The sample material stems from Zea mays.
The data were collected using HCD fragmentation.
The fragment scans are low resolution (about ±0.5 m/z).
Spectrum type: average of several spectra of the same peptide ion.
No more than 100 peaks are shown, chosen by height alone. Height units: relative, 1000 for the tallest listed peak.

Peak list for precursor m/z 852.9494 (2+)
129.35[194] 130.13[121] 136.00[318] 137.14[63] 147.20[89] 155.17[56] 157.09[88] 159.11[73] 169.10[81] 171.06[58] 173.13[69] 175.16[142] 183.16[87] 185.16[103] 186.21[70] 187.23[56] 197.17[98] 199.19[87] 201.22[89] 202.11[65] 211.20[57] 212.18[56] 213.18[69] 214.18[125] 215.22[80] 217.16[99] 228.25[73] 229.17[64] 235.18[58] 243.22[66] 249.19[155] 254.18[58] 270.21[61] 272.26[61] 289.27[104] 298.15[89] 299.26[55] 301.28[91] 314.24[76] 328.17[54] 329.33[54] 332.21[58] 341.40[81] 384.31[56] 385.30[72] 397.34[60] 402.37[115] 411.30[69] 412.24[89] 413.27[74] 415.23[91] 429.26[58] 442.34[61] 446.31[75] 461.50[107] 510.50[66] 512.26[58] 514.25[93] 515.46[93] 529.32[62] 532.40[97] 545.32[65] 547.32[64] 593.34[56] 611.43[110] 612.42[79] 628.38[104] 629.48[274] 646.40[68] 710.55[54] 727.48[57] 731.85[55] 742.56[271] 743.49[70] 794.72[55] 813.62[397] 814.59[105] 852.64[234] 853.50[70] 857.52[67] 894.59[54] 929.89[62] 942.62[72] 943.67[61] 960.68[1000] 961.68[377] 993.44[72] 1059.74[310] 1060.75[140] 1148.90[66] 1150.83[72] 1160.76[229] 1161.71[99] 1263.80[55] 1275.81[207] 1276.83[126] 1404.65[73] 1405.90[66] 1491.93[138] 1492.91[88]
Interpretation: VNSEDTVFALNLLNR
Confidence: high, 99%
Modified residues: none; Formula: C74H121N21O25; Order taken from the database: V1-N2
Peak labels:
175.16  y1
197.17  b2-NH3
214.18  b2
272.26  y2-NH3
289.27  y2
301.28  b3
384.31  y3-H2O
385.30  y3-NH3
402.37  y3
412.24  b4-H2O
515.46  y4
545.32  b5
611.43  y5-H2O
628.38  b6-H2O
629.48  y5
646.40  b6
727.48  b7-H2O
742.56  y6
743.49  y6 13C
813.62  y7
814.59  y7 13C
942.62  y8-H2O
960.68  y8
961.68  y8 13C
1059.74  y9
1060.75  y9 13C
1160.76  y10
1161.71  y10 13C
1275.81  y11
1276.83  y11 13C
1491.93  y13
1492.91  y13 13C